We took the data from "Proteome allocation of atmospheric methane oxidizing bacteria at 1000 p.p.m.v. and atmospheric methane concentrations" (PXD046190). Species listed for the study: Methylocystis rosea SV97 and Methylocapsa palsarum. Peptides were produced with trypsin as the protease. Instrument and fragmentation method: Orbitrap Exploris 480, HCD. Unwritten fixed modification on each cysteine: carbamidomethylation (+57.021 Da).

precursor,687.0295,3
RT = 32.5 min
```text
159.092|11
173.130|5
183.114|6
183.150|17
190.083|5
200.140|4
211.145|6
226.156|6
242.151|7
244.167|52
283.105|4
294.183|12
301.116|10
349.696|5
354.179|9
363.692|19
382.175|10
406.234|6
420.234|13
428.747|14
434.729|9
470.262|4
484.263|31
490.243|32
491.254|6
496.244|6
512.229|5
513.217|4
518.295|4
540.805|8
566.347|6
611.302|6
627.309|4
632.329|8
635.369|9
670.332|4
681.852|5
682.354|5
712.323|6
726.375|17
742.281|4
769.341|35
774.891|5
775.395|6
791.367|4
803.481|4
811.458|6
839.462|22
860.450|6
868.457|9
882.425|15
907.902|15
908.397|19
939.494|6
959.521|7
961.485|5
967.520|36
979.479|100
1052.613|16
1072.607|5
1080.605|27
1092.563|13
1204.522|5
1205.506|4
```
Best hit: VGGRPICVQLPIGSESN(+0.98)FK
ID confidence: 0.85
Other candidates: something unlisted 0.15
Molecular formula: C90H147N25O28S
Theoretical neutral mass: 2058.0568 Da
Error: +4.8 ppm
Bond coverage: 8 of 18
Stretches of unproven order: V1-V8, S14-E15, S16-N17, F18-K19
Peak assignments:
```text
159.092|11 [n/a]
173.130|5 [n/a]
183.114|6 [n/a]
183.150|17 [internal PI-CO]
190.083|5 [n/a]
200.140|4 [n/a]
211.145|6 [internal PI]
226.156|6 [n/a]
242.151|7 [internal QL]
244.167|52 [n/a]
283.105|4 [n/a]
294.183|12 [y(2)]
301.116|10 [n/a]
349.696|5 [n/a]
354.179|9 [n/a]
363.692|19 [n/a]
382.175|10 [n/a]
406.234|6 [n/a]
420.234|13 [b(8)^2]
428.747|14 [n/a]
434.729|9 [n/a]
470.262|4 [n/a]
484.263|31 [b(9)^2]
490.243|32 [y(9)^2]
491.254|6 [n/a]
496.244|6 [y(4)]
512.229|5 [n/a]
513.217|4 [n/a]
518.295|4 [n/a]
540.805|8 [b(10)^2]
566.347|6 [n/a]
611.302|6 [n/a]
627.309|4 [n/a]
632.329|8 [n/a]
635.369|9 [n/a]
670.332|4 [n/a]
681.852|5 [n/a]
682.354|5 [n/a]
712.323|6 [y(6)]
726.375|17 [n/a]
742.281|4 [n/a]
769.341|35 [y(7)]
774.891|5 [n/a]
775.395|6 [n/a]
791.367|4 [n/a]
803.481|4 [n/a]
811.458|6 [n/a]
839.462|22 [b(8)]
860.450|6 [n/a]
868.457|9 [n/a]
882.425|15 [y(8)]
907.902|15 [n/a]
908.397|19 [n/a]
939.494|6 [n/a]
959.521|7 [n/a]
961.485|5 [n/a]
967.520|36 [b(9)]
979.479|100 [y(9)]
1052.613|16 [a(10)]
1072.607|5 [n/a]
1080.605|27 [b(10)]
1092.563|13 [y(10)]
1204.522|5 [n/a]
1205.506|4 [n/a]
```